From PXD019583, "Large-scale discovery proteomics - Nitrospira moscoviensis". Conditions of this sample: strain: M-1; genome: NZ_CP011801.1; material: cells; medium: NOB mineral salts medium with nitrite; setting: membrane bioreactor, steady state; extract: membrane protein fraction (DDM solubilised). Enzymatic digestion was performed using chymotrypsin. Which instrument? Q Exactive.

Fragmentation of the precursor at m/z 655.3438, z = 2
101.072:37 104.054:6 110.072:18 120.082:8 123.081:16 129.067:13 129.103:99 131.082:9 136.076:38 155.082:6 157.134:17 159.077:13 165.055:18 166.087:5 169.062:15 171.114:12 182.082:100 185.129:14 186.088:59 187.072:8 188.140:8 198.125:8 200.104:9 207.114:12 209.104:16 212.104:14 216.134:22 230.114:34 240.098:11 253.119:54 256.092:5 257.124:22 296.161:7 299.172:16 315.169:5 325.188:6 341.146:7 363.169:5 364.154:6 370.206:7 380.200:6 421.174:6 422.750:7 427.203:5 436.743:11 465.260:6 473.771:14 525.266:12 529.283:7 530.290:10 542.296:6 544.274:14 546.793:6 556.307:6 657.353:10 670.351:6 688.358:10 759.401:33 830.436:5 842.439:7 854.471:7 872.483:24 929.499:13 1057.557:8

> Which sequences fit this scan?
{"SKKGESAALGQAY": "99%"}

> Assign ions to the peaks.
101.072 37 imm. Q
104.054 6 ?
110.072 18 ?
120.082 8 ?
123.081 16 ?
129.067 13 ?
129.103 99 ?
131.082 9 ?
136.076 38 imm. Y
155.082 6 ?
157.134 17 ?
159.077 13 ?
165.055 18 ?
166.087 5 ?
169.062 15 ?
171.114 12 ?
182.082 100 y1
185.129 14 ?
186.088 59 ?
187.072 8 ?
188.140 8 a2
198.125 8 b2-H2O
200.104 9 ?
207.114 12 ?
209.104 16 ?
212.104 14 internal SAA-H2O
216.134 22 b2
230.114 34 internal SAA
240.098 11 ?
253.119 54 y2
256.092 5 ?
257.124 22 internal GQA
296.161 7 ?
299.172 16 internal LGQ
315.169 5 ?
325.188 6 ?
341.146 7 ?
363.169 5 ?
364.154 6 y3-NH3
370.206 7 internal ALGQ
380.200 6 b8 2+
421.174 6 y4-NH3
422.750 7 ?
427.203 5 ?
436.743 11 b9 2+
465.260 6 b10 2+
473.771 14 ?
525.266 12 ?
529.283 7 b11 2+
530.290 10 b5
542.296 6 ?
544.274 14 ?
546.793 6 ?
556.307 6 ?
657.353 10 ?
670.351 6 b7-H2O
688.358 10 b7
759.401 33 b8
830.436 5 ?
842.439 7 ?
854.471 7 b9-H2O
872.483 24 b9
929.499 13 b10
1057.557 8 b11

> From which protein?
Pyruvate:ferredoxin oxidoreductase epsilon subunit (porE, A0A0K2G8E5), residues 78 to 90.

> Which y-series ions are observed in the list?
y1 and y2.

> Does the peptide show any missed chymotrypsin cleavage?
1 missed, following L9.

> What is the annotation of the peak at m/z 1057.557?
At m/z 1057.557 the ion is b11, which denotes the first 11 residues (SKKGESAALGQ), charge 1+.